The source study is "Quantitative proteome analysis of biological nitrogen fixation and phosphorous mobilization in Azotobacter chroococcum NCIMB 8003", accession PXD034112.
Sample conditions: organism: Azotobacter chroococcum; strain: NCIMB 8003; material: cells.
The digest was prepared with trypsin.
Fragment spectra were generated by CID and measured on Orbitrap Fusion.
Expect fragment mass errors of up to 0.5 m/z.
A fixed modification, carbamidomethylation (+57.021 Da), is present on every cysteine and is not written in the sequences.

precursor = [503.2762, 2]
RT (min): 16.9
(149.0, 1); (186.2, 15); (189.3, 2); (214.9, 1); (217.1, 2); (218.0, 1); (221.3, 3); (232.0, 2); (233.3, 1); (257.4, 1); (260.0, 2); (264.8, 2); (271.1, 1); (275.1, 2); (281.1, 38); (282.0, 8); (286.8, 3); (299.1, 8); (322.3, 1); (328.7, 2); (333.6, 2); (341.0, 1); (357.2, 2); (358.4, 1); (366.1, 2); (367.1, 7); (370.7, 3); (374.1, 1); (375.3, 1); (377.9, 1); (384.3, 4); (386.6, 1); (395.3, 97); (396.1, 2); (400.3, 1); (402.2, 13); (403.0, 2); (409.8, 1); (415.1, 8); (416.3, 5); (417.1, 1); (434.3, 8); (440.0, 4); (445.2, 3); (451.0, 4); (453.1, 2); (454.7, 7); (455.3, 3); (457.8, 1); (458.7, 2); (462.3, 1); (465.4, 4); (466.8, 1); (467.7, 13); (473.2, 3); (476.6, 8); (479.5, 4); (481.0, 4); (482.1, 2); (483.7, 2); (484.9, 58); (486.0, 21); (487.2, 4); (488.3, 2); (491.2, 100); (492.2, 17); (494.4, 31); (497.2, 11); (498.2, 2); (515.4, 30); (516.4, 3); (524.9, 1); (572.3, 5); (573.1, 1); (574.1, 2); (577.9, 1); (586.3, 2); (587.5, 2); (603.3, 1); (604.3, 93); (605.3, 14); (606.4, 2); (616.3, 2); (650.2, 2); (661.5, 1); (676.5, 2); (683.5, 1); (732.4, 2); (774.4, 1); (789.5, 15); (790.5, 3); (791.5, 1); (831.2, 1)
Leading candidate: SEGKIGTTGR, very high, 99%
PTMs: none; Elemental formula: C40H72N14O16; Precursor error: +12.7 ppm; Share of listed intensity explained: 60%; Bond coverage: 5 of 9; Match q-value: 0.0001; Residues the ladder does not order: S1-E2, T7-R10
Assignments:
434.3,y4
491.2,y5
604.3,y6
732.4,y7
789.5,y8
395.3,y8²⁺
217.1,b2
402.2,b4
515.4,b5
572.3,b6
473.2,y5-H2O
586.3,y6-H2O
384.3,b4-H2O
497.2,b5-H2O
189.3,a2
494.4,precursor-H2O²⁺
492.2,y5 iso1
498.2,b5-H2O iso1
516.4,b5 iso1
605.3,y6 iso1
790.5,y8 iso1